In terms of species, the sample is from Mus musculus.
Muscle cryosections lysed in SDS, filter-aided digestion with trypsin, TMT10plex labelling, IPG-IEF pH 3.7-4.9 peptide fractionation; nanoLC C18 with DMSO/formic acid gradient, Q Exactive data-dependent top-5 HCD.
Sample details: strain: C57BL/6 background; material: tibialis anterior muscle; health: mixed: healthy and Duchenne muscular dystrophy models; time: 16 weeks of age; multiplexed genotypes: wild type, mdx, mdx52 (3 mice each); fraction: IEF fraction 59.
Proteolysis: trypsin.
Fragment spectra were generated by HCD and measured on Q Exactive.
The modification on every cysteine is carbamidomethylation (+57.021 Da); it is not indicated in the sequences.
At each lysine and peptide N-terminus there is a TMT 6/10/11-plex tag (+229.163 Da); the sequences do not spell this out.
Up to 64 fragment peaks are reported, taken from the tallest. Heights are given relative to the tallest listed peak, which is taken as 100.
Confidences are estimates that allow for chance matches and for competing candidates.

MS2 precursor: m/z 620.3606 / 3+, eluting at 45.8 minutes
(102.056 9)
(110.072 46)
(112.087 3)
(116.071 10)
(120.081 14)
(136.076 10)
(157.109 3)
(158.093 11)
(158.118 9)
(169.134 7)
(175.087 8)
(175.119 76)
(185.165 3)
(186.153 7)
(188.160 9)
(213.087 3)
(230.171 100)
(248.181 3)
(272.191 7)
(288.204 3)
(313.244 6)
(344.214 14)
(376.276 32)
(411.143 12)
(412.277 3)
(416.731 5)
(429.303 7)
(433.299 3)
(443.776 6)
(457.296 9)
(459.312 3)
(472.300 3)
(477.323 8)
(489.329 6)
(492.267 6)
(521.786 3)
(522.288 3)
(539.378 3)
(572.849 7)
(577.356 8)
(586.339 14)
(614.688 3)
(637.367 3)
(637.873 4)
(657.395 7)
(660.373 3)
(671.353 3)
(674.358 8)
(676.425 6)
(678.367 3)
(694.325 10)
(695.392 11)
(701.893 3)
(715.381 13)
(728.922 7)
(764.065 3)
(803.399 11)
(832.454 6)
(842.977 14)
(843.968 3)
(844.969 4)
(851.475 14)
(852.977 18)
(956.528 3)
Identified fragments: y(1) +R 175.119 | y(7)^2 572.849 | y(8)^2 +E 637.367 | y(9)^2 +E 701.893 | b(1) +N 344.214 | b(2) +L 457.296 | b(3) +E 586.339 | b(4) +E 715.381 | b(6) +LQ 956.528 | b(7)^2 +K 657.395 | b(8)^2 +E[Methyl] 728.922 | b(10)^2 +ID 842.977 | y(1)-H2O 157.109 | y(1)-NH3 158.093 | a(2) 429.303 | precursor-NH3^3 614.688 | immonium E 102.056 | immonium R-NH3 112.087 | cleaved tag 230.171 | y(8)^2 isotope 637.873
Suggested sequence: NLEELQKE[Methyl]IDR
Match confidence: high, 85%
Other contenders: NLEELQKEID[Methyl]R - very low, 5%
Localization is not certain.
Mods: methylation on E8 | Error: +1.8 ppm | Explained intensity: 47% | Bonds covered: 8 of 10 | Measured neutral mass: 1858.060 Da | Residues whose order the peaks leave open: L5-Q6, I9-D10